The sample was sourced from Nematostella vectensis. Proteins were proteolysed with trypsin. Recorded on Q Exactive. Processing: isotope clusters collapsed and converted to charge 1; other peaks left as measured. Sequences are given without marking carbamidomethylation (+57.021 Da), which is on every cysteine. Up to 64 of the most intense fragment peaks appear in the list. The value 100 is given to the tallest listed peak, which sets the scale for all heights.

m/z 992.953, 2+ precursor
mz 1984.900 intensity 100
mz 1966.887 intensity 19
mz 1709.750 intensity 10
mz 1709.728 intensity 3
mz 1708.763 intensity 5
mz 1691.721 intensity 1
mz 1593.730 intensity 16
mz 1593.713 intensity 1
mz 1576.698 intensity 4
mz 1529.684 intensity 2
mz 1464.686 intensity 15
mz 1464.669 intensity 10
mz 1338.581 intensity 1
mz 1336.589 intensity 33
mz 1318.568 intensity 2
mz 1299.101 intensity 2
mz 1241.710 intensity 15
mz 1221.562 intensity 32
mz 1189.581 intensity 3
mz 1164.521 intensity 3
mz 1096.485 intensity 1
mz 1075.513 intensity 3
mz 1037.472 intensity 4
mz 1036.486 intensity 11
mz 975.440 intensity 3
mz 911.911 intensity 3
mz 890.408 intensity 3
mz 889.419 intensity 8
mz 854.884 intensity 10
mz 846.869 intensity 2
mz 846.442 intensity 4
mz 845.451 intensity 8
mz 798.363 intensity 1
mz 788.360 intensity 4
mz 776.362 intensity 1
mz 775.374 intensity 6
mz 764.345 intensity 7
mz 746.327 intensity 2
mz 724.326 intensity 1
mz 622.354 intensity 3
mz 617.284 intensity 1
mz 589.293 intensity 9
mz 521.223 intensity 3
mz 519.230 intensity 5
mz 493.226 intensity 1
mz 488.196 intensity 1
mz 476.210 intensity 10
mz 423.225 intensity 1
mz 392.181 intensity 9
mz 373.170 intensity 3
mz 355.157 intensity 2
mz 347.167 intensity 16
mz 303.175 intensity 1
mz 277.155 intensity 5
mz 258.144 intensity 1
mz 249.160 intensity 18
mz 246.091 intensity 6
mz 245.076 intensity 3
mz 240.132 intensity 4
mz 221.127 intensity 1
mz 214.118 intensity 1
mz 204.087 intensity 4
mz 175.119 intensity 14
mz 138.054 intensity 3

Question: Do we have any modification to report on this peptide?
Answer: The answer is no.

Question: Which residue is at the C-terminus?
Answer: Arginine [R].

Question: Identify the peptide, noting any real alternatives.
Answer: YIDEKDGQFNWLEGDR (0.99)

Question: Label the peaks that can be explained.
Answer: 175.119 is y1 | 347.167 is y3 | 476.210 is y4 | 589.293 is y5 | 775.374 is y6 | 889.419 is y7 | 1036.486 is y8 | 1221.562 is y10 | 1336.589 is y11 | 1464.686 is y12 | 1593.730 is y13 | 1708.763 is y14 | 854.884 is y14^2+ | 277.155 is b2 | 392.181 is b3 | 521.223 is b4 | 764.345 is b6 | 1096.485 is b9 | 1318.568 is y11-18 | 724.326 is y12-17^2+ | 1576.698 is y13-17 | 788.360 is y13-18^2+ | 1691.721 is y14-17 | 746.327 is b6-18 | 249.160 is a2 | 493.226 is a4 | 1984.900 is precursor | 240.132 is int. EK-18 | 245.076 is int. DE | 258.144 is int. EK | 373.170 is int. DEK | 488.196 is int. DEKD

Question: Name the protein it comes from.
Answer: FERM domain-containing protein (NEMVEDRAFT_v1g176215, A7T1E3), residues 53 to 68.

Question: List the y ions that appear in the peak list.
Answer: y1, y3, y4, y5, y6, y7, y8, y10, y11, y12, y13 and y14.